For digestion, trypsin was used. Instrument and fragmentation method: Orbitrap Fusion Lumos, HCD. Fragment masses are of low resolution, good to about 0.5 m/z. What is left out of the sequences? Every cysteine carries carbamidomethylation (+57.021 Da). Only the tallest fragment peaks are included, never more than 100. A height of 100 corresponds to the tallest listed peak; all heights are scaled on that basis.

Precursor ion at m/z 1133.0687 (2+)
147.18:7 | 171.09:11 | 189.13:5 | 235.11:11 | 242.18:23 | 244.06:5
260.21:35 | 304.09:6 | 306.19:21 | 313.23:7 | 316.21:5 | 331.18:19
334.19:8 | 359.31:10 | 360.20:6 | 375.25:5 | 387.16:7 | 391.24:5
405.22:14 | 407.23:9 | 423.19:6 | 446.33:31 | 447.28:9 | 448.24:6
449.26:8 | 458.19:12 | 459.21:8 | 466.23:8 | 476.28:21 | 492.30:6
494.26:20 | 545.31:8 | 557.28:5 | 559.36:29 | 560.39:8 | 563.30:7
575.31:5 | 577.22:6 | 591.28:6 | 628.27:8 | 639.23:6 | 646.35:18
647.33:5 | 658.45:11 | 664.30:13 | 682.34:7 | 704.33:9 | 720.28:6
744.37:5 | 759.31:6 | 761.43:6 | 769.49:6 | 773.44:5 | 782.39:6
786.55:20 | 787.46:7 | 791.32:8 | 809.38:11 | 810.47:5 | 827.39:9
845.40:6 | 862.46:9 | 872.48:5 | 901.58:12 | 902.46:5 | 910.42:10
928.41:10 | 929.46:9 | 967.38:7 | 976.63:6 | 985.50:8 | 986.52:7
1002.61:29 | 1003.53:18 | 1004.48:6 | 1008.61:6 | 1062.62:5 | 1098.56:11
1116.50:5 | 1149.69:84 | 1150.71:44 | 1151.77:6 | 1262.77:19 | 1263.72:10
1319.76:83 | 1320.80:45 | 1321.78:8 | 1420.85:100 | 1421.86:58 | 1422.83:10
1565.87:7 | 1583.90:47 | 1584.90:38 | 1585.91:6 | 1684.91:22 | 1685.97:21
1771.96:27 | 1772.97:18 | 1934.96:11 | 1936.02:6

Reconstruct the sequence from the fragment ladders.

Given a precursor m/z of 1133.0687 and a charge of 2+, the neutral mass equals 2264.123 Da.

From the C-terminus, the y series, with water plus one proton (19.018) as its origin:
y1 147.18: +128.16 = K/Q
y2 260.21: +113.03 = L/I
y3 359.31: +99.10 = V
y4 446.33: +87.02 = S
y5 559.36: +113.03 = L/I
y6 658.45: +99.09 = V
y7 786.55: +128.10 = K/Q
y8 901.58: +115.03 = D
y9 1002.61: +101.03 = T
y10 1149.69: +147.08 = F
y11 1262.77: +113.08 = L/I
y12 1319.76: +56.99 = G
y13 1420.85: +101.09 = T
y14 1583.90: +163.05 = Y
y15 1684.91: +101.01 = T
y16 1771.96: +87.05 = S
y17 1934.96: +163.00 = a mass that would fit Y
Last y -> MH+ (whole peptide): 330.17 = a gap, left open

From a start of one proton (1.007), the b ions read from the N-terminal end:
b2 189.13: +188.12 = a gap that could be G + M, or S + T
b4 331.18: +142.05 = a mass that would fit A + A
b5 494.26: +163.08 = a mass that would fit Y
b7 682.34: +188.08 = a gap that could be G + M, or S + T
b8 845.40: +163.06 = Y
b(n) 1116.50: +271.10 = a gap that could be D + R

Combined: (188.12 Da)(142.05 Da)(163.08 Da)STYTGLFTD(K/Q)VLSVL(K/Q). These steps give only the mass of each gap. L stands for leucine or isoleucine, which have the same mass.

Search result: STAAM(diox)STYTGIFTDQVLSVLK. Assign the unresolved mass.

188.12 = ST (calculated 188.080)
142.05 = AA (calculated 142.074)
163.08 = M(diox) (calculated 163.030)
Total: 2264.125 Da calculated, 2264.123 Da from the precursor.

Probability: 90%
Annotated peaks:
147.18  y1+
260.21  y2+
359.31  y3+
446.33  y4+
559.36  y5+
658.45  y6+
786.55  y7+
901.58  y8+
1002.61  y9+
1149.69  y10+
575.31  y10++
1262.77  y11+
1319.76  y12+
1420.85  y13+
1583.90  y14+
1684.91  y15+
1771.96  y16+
1934.96  y17+
189.13  b2+
331.18  b4+
494.26  b5+
682.34  b7+
845.40  b8+
1116.50  b11+
769.49  y7-NH3+
1565.87  y14-H2O+
171.09  b2-H2O+
313.23  b4-H2O+
476.28  b5-H2O+
563.30  b6-H2O+
664.30  b7-H2O+
827.39  b8-H2O+
928.41  b9-H2O+
1098.56  b11-H2O+
466.23  a5+
242.18  b3-H2O+ or y2-H2O+
985.50  b10-H2O+ or y9-NH3+
447.28  y4+ iso1
560.39  y5+ iso1
787.46  y7+ iso1
902.46  y8+ iso1
1150.71  y10+ iso1
1263.72  y11+ iso1
1320.80  y12+ iso1
1421.86  y13+ iso1
1584.90  y14+ iso1
1685.97  y15+ iso1
1772.97  y16+ iso1
1936.02  y17+ iso1